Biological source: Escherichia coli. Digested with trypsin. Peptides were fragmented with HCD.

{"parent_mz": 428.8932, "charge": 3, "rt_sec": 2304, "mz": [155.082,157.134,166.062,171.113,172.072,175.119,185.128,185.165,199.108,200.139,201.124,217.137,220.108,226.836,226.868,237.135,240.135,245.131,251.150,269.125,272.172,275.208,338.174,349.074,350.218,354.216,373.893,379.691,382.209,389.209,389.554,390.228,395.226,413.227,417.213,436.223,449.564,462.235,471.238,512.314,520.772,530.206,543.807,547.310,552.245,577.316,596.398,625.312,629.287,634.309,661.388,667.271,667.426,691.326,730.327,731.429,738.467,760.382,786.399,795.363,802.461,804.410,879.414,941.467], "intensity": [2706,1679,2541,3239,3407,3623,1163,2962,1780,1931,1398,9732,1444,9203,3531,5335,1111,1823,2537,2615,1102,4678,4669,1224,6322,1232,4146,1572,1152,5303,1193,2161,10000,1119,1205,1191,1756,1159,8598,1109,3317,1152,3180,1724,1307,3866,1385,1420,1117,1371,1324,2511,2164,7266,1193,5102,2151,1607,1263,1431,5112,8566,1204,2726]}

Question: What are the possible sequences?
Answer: MLVHLGEDDKK (near certain, 99%)

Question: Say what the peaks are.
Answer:
* 275.208 = y2 +KK
* 634.309 = y5 +EDD
* 691.326 = y6 +G
* 804.410 = y7 +L
* 941.467 = y8 +H
* 471.238 = y8(2+)
* 520.772 = y9(2+) +V
* 577.316 = y10(2+) +L
* 245.131 = b2 +ML
* 786.399 = y7-H2O
* 462.235 = y8-H2O(2+)
* 217.137 = a2
* 350.218 = int(LVH)

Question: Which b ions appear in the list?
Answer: b2.

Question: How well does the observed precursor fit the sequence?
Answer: Theoretical m/z 428.8921; mass error +2.6 ppm.